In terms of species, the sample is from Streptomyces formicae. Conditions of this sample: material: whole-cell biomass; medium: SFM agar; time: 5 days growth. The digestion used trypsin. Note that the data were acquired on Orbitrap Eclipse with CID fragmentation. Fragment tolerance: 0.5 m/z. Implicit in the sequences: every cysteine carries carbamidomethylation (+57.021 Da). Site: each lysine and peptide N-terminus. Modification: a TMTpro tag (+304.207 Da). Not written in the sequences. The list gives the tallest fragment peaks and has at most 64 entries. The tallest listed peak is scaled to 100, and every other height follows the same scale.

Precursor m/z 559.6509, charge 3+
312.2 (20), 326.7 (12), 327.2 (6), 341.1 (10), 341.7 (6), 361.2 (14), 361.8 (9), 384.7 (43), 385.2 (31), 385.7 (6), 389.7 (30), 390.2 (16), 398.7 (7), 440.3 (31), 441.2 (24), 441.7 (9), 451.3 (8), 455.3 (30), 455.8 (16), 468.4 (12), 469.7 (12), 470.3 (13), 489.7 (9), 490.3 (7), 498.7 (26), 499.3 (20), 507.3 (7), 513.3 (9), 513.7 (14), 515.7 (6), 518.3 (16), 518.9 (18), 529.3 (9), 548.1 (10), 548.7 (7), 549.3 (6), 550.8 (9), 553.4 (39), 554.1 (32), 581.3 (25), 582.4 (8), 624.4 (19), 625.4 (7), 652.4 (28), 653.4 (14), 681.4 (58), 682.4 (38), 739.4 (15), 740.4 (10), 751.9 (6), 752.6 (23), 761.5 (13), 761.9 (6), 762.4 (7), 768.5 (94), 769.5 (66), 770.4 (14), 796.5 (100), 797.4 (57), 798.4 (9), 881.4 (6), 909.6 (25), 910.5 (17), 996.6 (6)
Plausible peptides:
  YIASGISGAIQHR (confidence 0.99)
Share of listed intensity explained: 59%
Bond coverage: 12 of 12
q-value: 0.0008
Observed mass: 1675.931 Da
Stretches of unproven order: none
Ion assignments: 312.2 y2+; 341.1 y6++; 384.7 y7++; 440.3 y3+; 441.7 y8++; 455.3 b6++; 468.4 b1+; 469.7 y9++; 498.7 b7++; 513.3 y10++; 518.3 b8-H2O++; 548.7 y11++; 553.4 y4+; 581.3 b2+; 582.4 b2+ isotope; 624.4 y5+; 625.4 y5+ isotope; 652.4 b3+; 653.4 b3+ isotope; 681.4 y6+; 739.4 b4+; 751.9 b12++; 768.5 y7+; 796.5 b5+; 797.4 b5+ isotope; 881.4 y8+; 909.6 b6+; 910.5 b6+ isotope; 996.6 b7+